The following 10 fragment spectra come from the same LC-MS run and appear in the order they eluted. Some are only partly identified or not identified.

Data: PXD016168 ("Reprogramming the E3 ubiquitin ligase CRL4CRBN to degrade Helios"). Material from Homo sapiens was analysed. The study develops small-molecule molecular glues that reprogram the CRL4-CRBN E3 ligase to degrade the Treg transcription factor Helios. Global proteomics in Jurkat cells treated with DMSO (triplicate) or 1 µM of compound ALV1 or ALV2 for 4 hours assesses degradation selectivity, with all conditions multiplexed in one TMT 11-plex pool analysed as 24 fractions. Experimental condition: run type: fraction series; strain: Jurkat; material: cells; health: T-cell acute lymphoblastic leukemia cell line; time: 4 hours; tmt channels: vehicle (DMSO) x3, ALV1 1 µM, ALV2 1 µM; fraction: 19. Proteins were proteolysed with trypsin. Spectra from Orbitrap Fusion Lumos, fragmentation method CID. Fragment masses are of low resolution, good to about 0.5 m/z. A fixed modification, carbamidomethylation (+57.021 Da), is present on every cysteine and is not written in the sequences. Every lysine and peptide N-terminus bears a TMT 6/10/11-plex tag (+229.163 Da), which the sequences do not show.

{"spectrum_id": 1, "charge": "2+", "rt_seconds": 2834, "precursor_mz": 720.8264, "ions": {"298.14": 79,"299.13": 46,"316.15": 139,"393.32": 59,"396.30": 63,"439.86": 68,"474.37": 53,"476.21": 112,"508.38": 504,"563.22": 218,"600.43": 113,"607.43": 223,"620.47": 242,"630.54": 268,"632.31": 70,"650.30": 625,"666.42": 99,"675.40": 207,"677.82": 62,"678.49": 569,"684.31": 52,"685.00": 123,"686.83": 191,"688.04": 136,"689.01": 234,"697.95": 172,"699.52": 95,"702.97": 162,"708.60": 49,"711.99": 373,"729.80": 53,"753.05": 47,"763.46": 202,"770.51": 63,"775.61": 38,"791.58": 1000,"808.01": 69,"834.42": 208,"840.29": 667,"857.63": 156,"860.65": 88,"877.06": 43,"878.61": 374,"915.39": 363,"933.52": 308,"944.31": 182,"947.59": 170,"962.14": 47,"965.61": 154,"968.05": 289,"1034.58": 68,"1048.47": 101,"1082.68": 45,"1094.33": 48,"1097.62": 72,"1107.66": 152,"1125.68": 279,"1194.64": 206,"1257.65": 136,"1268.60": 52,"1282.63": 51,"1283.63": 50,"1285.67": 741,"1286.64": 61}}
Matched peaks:
y2 +CH: 316.15
y3 +C: 476.21
y4 +S: 563.22
y5 +S: 650.30
y6 +I: 763.46
y7 +A: 834.42
y8 +V: 933.52
y9 +D: 1048.47
b1 +Y: 393.32
b2 +D: 508.38
b3 +V: 607.43
b4 +A: 678.49
b5 +I: 791.58
b6 +S: 878.61
b7 +S: 965.61
b8 +C: 1125.68
b9 +C: 1285.67
y2-H2O: 298.14
y5-H2O: 632.31
b6-H2O: 860.65
b7-H2O: 947.59
b8-H2O: 1107.66
a8: 1097.62
a9: 1257.65
parent-H2O²⁺: 711.99
b9 isotope: 1286.64
Peptide: YDVAISSCCH
Estimated probability: 0.99
Error: +0.4 ppm | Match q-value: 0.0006

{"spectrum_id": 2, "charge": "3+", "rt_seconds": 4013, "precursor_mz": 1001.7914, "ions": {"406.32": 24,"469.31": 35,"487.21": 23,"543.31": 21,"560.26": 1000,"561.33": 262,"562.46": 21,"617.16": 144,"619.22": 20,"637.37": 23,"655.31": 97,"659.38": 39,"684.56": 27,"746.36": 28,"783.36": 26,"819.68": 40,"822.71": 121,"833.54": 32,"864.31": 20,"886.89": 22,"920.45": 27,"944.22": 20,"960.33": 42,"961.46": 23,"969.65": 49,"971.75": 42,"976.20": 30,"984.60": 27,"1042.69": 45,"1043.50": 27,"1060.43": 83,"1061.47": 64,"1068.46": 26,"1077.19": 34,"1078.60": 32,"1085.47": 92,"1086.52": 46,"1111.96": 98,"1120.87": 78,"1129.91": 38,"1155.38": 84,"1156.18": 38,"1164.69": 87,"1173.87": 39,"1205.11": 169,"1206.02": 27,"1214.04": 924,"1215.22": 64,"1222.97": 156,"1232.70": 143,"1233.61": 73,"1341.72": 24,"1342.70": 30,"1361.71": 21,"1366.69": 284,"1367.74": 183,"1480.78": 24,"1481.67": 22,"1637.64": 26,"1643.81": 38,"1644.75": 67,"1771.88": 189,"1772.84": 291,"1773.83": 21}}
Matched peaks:
y4: 560.26
y5 +V: 659.38
y6 +S: 746.36
y7 +S: 833.54
y8 +S: 920.45
y11 +PQS: 1232.70
y11²⁺: 617.16
y14 +NYQ: 1637.64
y14²⁺: 819.68
b7: 1085.47
b10 +PAI: 1366.69
b11 +N: 1480.78
b12 +Y: 1643.81
b12²⁺: 822.71
b13 +Q: 1771.88
b16²⁺ +PQS: 1042.69
b20²⁺: 1222.97
b7-NH3: 1068.46
b17-H2O²⁺: 1077.19
b20-H3PO4²⁺: 1173.87
b20-H2O²⁺: 1214.04
y4 isotope: 561.33
b7 isotope: 1086.52
y11 isotope: 1233.61
b10 isotope: 1367.74
b11 isotope: 1481.67
Peptide: TTT[+79.9663]PNM[+15.9949]NPAINYQPQSSSSVPCQR
Estimated probability: 0.70
Other candidates: TT[+79.9663]TPNM[+15.9949]NPAINYQPQSSSSVPCQR (0.15); T[+79.9663]TTPNM[+15.9949]NPAINYQPQSSSSVPCQR (0.10)
These differ only in where the modification sits.

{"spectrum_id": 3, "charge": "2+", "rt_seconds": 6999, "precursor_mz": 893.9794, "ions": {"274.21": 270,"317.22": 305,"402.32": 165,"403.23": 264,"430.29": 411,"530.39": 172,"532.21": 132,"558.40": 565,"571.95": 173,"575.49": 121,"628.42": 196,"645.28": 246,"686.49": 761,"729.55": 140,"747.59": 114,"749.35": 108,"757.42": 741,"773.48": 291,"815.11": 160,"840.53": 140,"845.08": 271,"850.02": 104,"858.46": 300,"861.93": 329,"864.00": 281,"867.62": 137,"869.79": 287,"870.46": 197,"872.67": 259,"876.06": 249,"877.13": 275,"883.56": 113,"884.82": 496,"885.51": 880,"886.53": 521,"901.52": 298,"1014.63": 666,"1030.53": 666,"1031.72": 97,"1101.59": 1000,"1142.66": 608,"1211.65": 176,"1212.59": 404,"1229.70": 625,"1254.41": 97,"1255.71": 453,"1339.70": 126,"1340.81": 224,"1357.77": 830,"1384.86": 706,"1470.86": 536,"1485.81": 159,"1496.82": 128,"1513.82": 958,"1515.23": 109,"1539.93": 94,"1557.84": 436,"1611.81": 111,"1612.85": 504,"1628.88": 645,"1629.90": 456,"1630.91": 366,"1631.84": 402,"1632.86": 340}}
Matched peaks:
y2 +VR: 274.21
y3 +E: 403.23
y4 +E: 532.21
y5 +L: 645.28
y6 +Q: 773.48
y7 +Q: 901.52
y8 +Q[+0.9840]: 1030.53
y9 +A: 1101.59
y10 +Q: 1229.70
y11 +Q: 1357.77
y12 +L: 1470.86
b1 +S: 317.22
b2 +L: 430.29
b3 +Q: 558.40
b4 +Q: 686.49
b5 +A: 757.42
b7 +Q[+0.9840]Q: 1014.63
b8 +Q: 1142.66
b9 +L: 1255.71
b10 +E: 1384.86
b11 +E: 1513.82
b12 +V: 1612.85
y5-NH3: 628.42
y7-H2O: 883.56
y10-H2O: 1211.65
y11-H2O: 1339.70
b11-NH3: 1496.82
a2: 402.32
a3: 530.39
a5: 729.55
a11: 1485.81
parent-H2O²⁺: 884.82
y8 isotope: 1031.72
Peptide: SLQQAQ[+0.9840]QQLEEVR
Estimated probability: 0.95
Error: +1.0 ppm | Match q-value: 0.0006

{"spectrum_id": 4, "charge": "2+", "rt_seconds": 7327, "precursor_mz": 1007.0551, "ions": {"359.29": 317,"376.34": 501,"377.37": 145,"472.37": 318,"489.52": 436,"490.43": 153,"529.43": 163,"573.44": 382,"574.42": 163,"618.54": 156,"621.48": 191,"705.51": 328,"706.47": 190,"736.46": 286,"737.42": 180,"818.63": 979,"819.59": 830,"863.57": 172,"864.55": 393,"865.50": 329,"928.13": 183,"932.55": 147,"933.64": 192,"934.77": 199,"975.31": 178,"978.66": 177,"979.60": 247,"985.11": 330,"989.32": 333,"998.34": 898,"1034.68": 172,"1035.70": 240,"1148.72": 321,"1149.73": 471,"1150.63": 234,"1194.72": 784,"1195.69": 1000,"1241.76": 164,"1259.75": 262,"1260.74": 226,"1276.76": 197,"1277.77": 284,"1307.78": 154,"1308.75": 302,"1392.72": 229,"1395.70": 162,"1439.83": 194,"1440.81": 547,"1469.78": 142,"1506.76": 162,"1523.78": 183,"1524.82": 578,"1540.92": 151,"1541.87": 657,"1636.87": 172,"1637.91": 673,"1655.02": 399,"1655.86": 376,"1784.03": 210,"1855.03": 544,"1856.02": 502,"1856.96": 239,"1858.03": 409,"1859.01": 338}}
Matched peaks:
y1 +K: 376.34
y2 +I: 489.52
y3 +E: 618.54
y4 +S: 705.51
y5 +L: 818.63
y6 +D: 933.64
y7 +T: 1034.68
y8 +N: 1148.72
y9 +Q: 1276.76
y10 +Y: 1439.83
y11 +T: 1540.92
b1 +E: 359.29
b2 +L: 472.37
b3 +T: 573.44
b4 +Y: 736.46
b5 +Q: 864.55
b6 +N: 978.66
b8 +TD: 1194.72
b9 +L: 1307.78
b11 +SE: 1523.78
b12 +I: 1636.87
y9-NH3: 1259.75
b11-NH3: 1506.76
y1 isotope: 377.37
y2 isotope: 490.43
b3 isotope: 574.42
y4 isotope: 706.47
y9-NH3 isotope: 1260.74
Peptide: ELTYQNTDLSEIK via the M+1 peak
Estimated probability: 0.95
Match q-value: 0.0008

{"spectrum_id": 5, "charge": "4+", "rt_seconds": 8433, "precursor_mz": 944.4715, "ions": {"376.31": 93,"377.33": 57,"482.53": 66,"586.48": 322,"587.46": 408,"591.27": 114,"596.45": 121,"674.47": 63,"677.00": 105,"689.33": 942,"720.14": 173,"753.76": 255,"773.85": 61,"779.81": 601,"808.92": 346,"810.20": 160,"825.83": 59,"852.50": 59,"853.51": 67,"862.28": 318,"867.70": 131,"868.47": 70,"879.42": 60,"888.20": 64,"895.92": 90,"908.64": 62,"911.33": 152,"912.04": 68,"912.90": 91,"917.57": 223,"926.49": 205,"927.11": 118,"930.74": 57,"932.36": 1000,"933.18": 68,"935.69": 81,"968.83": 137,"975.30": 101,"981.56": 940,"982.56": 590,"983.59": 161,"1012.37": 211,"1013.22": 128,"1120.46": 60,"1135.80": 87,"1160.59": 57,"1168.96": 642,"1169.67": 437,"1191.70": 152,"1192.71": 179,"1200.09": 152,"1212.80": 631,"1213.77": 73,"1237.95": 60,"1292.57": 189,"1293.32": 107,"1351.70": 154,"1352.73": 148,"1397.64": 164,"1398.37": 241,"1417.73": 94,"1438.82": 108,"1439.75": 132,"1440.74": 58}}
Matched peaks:
y1 +K: 376.31
y11²⁺: 689.33
y19²⁺: 1120.46
y20²⁺ +P: 1168.96
y20³⁺: 779.81
y21²⁺ +S: 1212.80
y21³⁺: 808.92
y22²⁺ +C: 1292.57
y22³⁺: 862.28
y24²⁺ +PL: 1397.64
y24³⁺: 932.36
y25³⁺ +E: 975.30
b6: 852.50
b7 +E: 981.56
b9 +PL: 1191.70
b9²⁺: 596.45
b10 +C: 1351.70
b11 +S: 1438.82
b11²⁺: 720.14
b7 isotope: 982.56
b10 isotope: 1352.73
Peptide: SPYSSTEPLCSPSESDSDLEPVGAGIQ[+0.9840]HLQK
Estimated probability: 0.35
Other candidates: SPYSSTEPLCSPSESDSDLEPVGAGIQHLQ[+0.9840]K (0.30); SPYSSTEPLCSPSESDSDLEPVGAGIQHLQK via the M+1 peak (0.25)
A deamidated peptide is hard to tell from a heavier isotope of the unmodified one.

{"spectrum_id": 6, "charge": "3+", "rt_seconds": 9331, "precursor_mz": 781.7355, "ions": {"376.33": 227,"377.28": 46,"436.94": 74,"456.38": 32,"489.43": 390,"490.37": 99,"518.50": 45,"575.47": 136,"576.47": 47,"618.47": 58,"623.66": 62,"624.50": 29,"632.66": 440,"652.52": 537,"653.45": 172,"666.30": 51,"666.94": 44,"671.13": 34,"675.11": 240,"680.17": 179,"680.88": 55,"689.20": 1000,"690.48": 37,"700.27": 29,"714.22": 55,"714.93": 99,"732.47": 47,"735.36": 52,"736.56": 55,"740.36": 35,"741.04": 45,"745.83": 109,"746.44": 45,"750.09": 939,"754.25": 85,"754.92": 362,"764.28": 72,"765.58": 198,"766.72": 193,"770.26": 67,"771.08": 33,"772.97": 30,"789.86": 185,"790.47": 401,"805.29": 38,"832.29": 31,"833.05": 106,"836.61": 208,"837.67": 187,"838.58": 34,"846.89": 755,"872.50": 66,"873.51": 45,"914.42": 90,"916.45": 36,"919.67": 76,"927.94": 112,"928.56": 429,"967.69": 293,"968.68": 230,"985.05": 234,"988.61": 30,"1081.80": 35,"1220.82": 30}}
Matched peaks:
y1 +K: 376.33
y2 +L: 489.43
y3 +Y: 652.52
y4 +L: 765.58
y5 +A: 836.61
y6 +M: 967.69
y10²⁺: 736.56
b4: 735.36
b5 +H: 872.50
b7²⁺ +YN: 575.47
b8²⁺ +N: 632.66
b9²⁺ +I: 689.20
b10²⁺ +M: 754.25
b11²⁺ +A: 789.86
b12²⁺ +L: 846.89
b13²⁺ +Y: 927.94
y1 isotope: 377.28
y2 isotope: 490.37
y3 isotope: 653.45
b5 isotope: 873.51
y6 isotope: 968.68
Peptide: TECN[+0.9840]HYNNIMALYLK
Estimated probability: 0.95
Error: +1.8 ppm | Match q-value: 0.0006

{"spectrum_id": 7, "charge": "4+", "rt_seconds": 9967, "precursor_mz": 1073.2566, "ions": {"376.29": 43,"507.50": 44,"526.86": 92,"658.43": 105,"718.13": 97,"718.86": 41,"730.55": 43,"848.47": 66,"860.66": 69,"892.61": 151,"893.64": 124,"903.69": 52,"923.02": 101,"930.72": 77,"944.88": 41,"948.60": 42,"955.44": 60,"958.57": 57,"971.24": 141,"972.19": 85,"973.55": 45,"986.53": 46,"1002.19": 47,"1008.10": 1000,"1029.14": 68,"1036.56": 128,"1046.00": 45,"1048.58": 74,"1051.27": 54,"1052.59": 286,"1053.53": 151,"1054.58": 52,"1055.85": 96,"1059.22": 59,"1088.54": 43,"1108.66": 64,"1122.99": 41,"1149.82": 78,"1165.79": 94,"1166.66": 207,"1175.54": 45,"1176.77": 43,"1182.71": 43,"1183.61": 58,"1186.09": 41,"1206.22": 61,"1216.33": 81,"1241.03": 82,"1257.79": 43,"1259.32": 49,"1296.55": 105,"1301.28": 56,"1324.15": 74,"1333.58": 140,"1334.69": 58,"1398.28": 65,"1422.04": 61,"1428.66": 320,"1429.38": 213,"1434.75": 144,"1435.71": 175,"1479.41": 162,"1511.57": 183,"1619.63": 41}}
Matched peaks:
y1 +K: 376.29
y2 +M: 507.50
y5 +PQC: 892.61
y6 +C: 1052.59
y6²⁺: 526.86
y7 +I: 1165.79
y18²⁺: 1166.66
y19²⁺ +V: 1216.33
y23²⁺: 1428.66
y24²⁺ +T: 1479.41
b5: 658.43
b7 +SD: 860.66
b8 +L: 973.55
b9 +D: 1088.54
b10 +S: 1175.54
b12 +SA: 1333.58
b13 +T: 1434.75
b13²⁺: 718.13
b18-H2O²⁺: 971.24
y6 isotope: 1053.53
b12 isotope: 1334.69
Peptide: VGSQGSDLDSSATPINTVDVNN[+0.9840]ESSSEGFICPQCMK
Estimated probability: 0.25
Other candidates: VGSQGSDLDSSATPINTVDVN[+0.9840]NESSSEGFICPQCMK (0.25); VGSQGSDLDSSATPINTVDVNNESSSEGFICPQCMK via the M+1 peak (0.20); VGSQGSDLDSSATPIN[+0.9840]TVDVNNESSSEGFICPQCMK (0.15)

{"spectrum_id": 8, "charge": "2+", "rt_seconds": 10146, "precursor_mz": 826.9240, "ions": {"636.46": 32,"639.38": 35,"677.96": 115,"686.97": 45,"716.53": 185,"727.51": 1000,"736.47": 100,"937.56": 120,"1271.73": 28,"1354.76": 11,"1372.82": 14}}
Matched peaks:
y8: 937.56
b4: 716.53
b9: 1271.73
b10 +T: 1372.82
b10-H2O: 1354.76
Peptide: CNLVPTDEITVY
Estimated probability: 0.90
Error: +0.3 ppm | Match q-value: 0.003

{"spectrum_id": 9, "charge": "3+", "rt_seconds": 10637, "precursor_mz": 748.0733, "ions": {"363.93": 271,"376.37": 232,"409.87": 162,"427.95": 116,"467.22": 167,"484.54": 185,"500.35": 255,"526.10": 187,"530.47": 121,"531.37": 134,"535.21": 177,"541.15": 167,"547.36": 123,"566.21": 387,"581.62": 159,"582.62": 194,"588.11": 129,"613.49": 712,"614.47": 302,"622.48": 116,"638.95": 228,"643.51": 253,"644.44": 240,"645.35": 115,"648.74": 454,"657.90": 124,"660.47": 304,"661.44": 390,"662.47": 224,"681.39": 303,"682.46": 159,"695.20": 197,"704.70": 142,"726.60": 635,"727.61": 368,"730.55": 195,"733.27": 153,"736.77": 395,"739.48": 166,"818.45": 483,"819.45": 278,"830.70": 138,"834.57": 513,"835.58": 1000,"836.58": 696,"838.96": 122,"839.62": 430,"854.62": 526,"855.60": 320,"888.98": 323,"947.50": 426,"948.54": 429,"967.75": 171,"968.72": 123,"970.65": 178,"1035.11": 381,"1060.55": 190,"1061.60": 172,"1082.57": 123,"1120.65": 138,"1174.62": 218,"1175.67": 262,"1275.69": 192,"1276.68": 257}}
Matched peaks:
y3 +YER: 467.22
y4 +V: 566.21
y5 +D: 681.39
y6 +H: 818.45
y6²⁺: 409.87
y7 +E: 947.50
y8 +L: 1060.55
y9 +N: 1174.62
y9²⁺: 588.11
y10 +T: 1275.69
y11²⁺ +L: 695.20
b3 +AAQ: 500.35
b4 +L: 613.49
b5 +L: 726.60
b6 +Q: 854.62
b7 +L: 967.75
b8²⁺ +T: 535.21
b10²⁺ +NL: 648.74
b13²⁺ +EHD: 838.96
b14²⁺ +V: 888.98
b8-H2O²⁺: 526.10
b4 isotope: 614.47
y5 isotope: 682.46
b5 isotope: 727.61
y6 isotope: 819.45
b6 isotope: 855.60
b7 isotope: 968.72
Peptide: AAQLLQLTNLEHDVYER
Estimated probability: 0.99
Error: +1.1 ppm | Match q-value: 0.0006

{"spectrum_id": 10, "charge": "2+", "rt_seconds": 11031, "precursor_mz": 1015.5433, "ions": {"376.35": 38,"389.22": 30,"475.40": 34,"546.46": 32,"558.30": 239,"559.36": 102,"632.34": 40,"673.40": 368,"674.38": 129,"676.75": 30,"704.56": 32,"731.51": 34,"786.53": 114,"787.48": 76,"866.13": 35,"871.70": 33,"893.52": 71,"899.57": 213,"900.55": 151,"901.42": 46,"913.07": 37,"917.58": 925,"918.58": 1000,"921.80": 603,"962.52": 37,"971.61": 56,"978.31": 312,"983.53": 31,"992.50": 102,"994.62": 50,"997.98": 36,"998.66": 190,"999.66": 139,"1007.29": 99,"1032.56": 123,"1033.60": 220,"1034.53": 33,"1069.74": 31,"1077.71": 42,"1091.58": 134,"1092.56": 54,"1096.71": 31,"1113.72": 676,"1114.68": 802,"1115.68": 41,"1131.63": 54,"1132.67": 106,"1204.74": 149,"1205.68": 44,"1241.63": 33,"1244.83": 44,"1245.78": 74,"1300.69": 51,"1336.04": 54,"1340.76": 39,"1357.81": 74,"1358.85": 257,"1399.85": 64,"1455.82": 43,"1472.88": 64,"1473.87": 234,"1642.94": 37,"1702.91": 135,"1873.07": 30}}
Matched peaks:
y3 +TLR: 389.22
y5 +NE: 632.34
y6 +V: 731.51
y7 +W: 917.58
y8 +N[+0.9840]: 1032.56
y9 +V: 1131.63
y10 +I: 1244.83
y11 +I: 1357.81
y12 +D: 1472.88
b3 +VND: 558.30
b4 +D: 673.40
b5 +I: 786.53
b6 +I: 899.57
b7 +V: 998.66
b8 +N[+0.9840]: 1113.72
y9-NH3: 1114.68
y11-NH3: 1340.76
y12-NH3: 1455.82
b8-NH3: 1096.71
a6: 871.70
b3 isotope: 559.36
b4 isotope: 674.38
b7 isotope: 999.66
y9-NH3 isotope: 1115.68
Peptide: VNDDIIVN[+0.9840]WVNETLR
Estimated probability: 0.99
Error: +1.8 ppm | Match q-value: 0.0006